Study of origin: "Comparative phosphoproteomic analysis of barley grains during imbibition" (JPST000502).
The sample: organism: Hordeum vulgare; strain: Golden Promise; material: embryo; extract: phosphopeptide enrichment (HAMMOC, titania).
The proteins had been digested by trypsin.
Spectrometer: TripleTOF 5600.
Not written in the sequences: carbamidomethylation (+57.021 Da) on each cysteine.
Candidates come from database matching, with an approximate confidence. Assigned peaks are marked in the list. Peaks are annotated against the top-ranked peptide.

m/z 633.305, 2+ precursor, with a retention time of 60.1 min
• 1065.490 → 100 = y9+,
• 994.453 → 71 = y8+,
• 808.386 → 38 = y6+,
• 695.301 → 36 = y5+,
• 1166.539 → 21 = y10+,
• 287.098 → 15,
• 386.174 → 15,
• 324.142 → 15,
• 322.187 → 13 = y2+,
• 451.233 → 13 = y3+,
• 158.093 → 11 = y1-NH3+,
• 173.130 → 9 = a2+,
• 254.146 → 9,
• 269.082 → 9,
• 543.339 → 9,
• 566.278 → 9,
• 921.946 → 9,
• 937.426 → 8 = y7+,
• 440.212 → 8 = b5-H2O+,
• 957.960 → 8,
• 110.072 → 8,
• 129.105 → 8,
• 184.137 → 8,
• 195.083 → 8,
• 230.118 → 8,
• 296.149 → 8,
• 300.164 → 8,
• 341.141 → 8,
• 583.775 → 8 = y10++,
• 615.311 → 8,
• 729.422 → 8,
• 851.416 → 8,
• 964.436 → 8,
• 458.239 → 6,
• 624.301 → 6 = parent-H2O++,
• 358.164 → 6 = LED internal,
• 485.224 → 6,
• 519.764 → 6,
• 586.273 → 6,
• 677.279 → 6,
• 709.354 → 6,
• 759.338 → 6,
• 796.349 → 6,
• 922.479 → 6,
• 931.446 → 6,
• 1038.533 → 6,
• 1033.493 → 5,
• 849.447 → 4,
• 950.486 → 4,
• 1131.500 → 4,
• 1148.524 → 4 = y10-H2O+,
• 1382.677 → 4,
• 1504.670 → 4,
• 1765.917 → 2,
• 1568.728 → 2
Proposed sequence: VTAGELEDEFR
ID confidence: 99%
PTMs: none | Formula: C54H84N14O21 | Calculated monoisotopic mass: 1264.5935 Da | Backbone bonds with an ion: 8 of 10 | Measured neutral mass: 1264.595 Da